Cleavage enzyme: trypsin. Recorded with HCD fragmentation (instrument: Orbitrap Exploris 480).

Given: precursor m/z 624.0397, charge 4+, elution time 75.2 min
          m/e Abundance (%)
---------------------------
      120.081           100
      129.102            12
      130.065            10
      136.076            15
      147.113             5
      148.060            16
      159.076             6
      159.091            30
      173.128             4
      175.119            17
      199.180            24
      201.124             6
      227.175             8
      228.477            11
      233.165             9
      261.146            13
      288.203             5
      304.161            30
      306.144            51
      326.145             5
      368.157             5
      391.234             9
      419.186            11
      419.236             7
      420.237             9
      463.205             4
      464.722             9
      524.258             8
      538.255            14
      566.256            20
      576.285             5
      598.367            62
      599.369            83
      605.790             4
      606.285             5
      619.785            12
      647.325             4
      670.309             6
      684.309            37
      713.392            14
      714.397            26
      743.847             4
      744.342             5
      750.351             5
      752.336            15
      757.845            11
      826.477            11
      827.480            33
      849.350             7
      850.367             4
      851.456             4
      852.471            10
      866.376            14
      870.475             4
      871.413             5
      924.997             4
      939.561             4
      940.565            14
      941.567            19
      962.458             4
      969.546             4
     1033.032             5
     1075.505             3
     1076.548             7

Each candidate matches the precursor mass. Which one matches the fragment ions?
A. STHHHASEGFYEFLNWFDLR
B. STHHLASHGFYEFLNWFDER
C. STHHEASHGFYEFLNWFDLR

B, i.e. STHHLASHGFYEFLNWFDER.

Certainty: confident, 99%
What each peak is: 120.08 imm(F) | 136.08 imm(Y) | 159.08 int AS | 159.09 imm(W) | 175.12 y1 | 304.16 y2 | 326.15 b3 | 368.16 y5-NH3++ | 419.19 y3 | 463.21 b4 | 464.72 b9++ | 538.26 b10++ | 566.26 y4 | 576.29 b5 | 619.79 b11++ | 647.33 b6 | 684.31 b12++ | 752.34 y5 | 757.85 b13++ | 849.35 y6-NH3 | 866.38 y6 | 871.41 b8 | 1075.51 b10